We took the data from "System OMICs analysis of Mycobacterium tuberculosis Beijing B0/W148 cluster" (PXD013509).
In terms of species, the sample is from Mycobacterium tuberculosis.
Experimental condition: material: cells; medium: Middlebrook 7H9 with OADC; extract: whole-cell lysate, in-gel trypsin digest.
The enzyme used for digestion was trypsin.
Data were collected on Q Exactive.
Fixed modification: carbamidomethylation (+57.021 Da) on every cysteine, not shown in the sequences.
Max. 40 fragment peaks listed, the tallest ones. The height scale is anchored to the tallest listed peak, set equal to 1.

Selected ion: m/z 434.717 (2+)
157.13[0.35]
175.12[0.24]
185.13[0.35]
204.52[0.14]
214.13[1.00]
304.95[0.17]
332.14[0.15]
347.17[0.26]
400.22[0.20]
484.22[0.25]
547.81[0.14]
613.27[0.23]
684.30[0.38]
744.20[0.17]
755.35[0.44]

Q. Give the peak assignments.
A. 157.13 (a2), 175.12 (y1), 185.13 (b2), 347.17 (y3), 484.22 (y4), 613.27 (y5), 684.30 (y6), 755.35 (y7)

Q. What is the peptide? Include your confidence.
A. IAAEHGDR
Match confidence: almost certain

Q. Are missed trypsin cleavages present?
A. None were missed.

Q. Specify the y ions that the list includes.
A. y1, y3, y4, y5, y6 and y7.